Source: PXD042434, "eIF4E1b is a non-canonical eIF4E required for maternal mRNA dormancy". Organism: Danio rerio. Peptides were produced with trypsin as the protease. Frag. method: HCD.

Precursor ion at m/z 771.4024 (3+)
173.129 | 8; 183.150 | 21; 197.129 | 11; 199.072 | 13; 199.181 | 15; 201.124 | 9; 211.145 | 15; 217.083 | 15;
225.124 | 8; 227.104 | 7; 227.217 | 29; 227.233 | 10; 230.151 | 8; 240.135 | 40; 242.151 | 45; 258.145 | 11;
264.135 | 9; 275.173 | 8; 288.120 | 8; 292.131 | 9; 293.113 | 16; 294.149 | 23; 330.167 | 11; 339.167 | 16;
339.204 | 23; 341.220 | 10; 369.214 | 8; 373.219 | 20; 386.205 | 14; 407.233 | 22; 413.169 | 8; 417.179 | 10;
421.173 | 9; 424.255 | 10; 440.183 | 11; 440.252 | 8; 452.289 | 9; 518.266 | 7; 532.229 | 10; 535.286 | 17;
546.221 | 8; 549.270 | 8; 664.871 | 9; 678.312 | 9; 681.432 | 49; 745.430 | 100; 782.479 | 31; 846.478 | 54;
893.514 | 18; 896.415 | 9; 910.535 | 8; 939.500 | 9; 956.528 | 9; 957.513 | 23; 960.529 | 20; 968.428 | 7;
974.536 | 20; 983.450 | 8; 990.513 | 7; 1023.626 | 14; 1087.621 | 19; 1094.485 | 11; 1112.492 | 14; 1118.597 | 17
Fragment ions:
ion	m/z
y2 +M[+15.9949]K	294.149
y3 +L	407.233
y6 +PIQ	745.430
y6++	373.219
y7 +T	846.478
y8 +Q	974.536
y9 +L	1087.621
b3 +GSL	258.145
b4 +Q	386.205
b5 +Y	549.270
b6 +E	678.312
b8 +FA	896.415
b9 +S	983.450
b10 +E	1112.492
y4-NH3	518.266
y6-CH4SO	681.432
y6-CH4SO++	341.220
y7-CH4SO	782.479
y8-CH4SO	910.535
y8-H2O	956.528
y8-NH3	957.513
y9-CH4SO	1023.626
b3-H2O	240.135
b10-H2O	1094.485
a3	230.151
int(SL-CO)	173.129
int(PI-CO)	183.150
int(SE-H2O)	199.072
int(SL)	201.124
int(PI)	211.145
int(SE)	217.083
int(LQ)	242.151
int(QY-CO)	264.135
int(ASE)	288.120
int(QY)	292.131
int(YE)	293.113
int(SEI)	330.167
int(PIQ)	339.204
int(QYE)	421.173
int(YEF)	440.183
int(LQTP)	440.252
int(PIQL)	452.289
Best candidate: GSLQYEFASEILQTPIQLM[+15.9949]K
Certainty: 50%
Not ruled out: GSLQYEFASEILQTPLQLM[+15.9949]K, probability 50%
Mass alone cannot separate the I and L versions.